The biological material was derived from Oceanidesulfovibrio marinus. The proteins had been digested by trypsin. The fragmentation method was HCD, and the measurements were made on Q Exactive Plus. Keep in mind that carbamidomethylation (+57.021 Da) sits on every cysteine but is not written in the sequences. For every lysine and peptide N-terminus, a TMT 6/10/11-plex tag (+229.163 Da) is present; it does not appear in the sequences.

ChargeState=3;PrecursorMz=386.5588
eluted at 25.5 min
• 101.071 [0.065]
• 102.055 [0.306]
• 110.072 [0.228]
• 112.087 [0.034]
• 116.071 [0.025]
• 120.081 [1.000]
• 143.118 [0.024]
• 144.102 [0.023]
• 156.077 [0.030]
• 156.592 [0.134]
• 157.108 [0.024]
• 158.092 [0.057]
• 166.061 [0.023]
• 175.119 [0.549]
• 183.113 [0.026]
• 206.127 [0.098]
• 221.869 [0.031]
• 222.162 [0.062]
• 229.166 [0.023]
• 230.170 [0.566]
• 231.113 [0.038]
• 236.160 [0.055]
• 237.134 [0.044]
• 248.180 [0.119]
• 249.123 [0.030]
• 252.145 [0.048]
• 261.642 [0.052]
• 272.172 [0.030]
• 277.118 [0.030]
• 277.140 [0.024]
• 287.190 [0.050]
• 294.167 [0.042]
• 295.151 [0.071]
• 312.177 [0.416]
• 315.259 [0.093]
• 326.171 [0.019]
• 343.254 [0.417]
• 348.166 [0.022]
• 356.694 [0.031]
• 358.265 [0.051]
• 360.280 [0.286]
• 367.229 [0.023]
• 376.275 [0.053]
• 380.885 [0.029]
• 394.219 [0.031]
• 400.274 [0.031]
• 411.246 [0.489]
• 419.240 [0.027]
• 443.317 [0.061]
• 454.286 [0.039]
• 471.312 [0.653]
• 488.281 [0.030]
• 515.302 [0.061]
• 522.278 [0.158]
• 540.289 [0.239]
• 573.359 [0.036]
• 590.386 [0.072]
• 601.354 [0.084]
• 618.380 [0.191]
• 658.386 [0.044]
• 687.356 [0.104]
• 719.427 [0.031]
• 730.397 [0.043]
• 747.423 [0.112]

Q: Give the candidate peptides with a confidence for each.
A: LQFEVHR
How sure: firm

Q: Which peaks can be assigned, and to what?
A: imm. F (120.081), b2 (471.312), intact tag (230.170), y1 (175.119), y3 (411.246), b1 (343.254), y2 (312.177), imm. E (102.055), y4 (540.289), imm. H (110.072), b3 (618.380), y4-18 (522.278), y2^2+ (156.592), b4 (747.423), y5 (687.356), y3^2+ (206.127), a1 (315.259), b3-17 (601.354), a3 (590.386), y2-17 (295.151), imm. Q (101.071), a2 (443.317), y1-17 (158.092), y4-18^2+ (261.642), internal VH (237.134), b4-17 (730.397), y2-18 (294.167), b2-17 (454.286), imm. R-17 (112.087), y3-17 (394.219), a4 (719.427), internal FE-28 (249.123), internal FE (277.118), precursor-17^3+ (380.885), y1-18 (157.108)